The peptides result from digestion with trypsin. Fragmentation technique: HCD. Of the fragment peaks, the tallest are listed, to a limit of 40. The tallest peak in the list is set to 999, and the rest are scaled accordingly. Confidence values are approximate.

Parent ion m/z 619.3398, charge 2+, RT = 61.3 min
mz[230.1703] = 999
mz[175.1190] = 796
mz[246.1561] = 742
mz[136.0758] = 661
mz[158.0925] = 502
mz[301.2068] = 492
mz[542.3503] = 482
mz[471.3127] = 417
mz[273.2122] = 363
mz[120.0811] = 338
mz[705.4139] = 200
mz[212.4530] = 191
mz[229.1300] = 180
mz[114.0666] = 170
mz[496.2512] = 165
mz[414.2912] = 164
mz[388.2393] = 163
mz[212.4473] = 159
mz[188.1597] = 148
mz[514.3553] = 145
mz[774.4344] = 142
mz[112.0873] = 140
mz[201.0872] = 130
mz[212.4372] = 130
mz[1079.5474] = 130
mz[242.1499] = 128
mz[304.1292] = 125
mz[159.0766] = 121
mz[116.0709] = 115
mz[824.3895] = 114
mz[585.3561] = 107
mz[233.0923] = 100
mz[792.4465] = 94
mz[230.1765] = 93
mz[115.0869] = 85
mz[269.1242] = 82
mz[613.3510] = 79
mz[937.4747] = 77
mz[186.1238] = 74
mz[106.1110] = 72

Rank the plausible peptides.
1. [TMT6plex]-AIGAYSAEAR | 0.99

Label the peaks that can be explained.
175.1190 is y1, 246.1561 is y2, 824.3895 is y8, 937.4747 is y9, 301.2068 is b1, 414.2912 is b2, 471.3127 is b3, 542.3503 is b4, 705.4139 is b5, 792.4465 is b6, 158.0925 is y1-17, 229.1300 is y2-17, 774.4344 is b6-18, 273.2122 is a1, 514.3553 is a4, 159.0766 is internal SA, 201.0872 is internal AE, 242.1499 is internal IGA, 112.0873 is R-17 immonium, 136.0758 is Y immonium, 230.1703 is tag ion

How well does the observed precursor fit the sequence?
We calculate m/z 619.3405, so the error is -1.2 ppm.

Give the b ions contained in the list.
b1, b2, b3, b4, b5 and b6.

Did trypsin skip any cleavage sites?
Count: 0.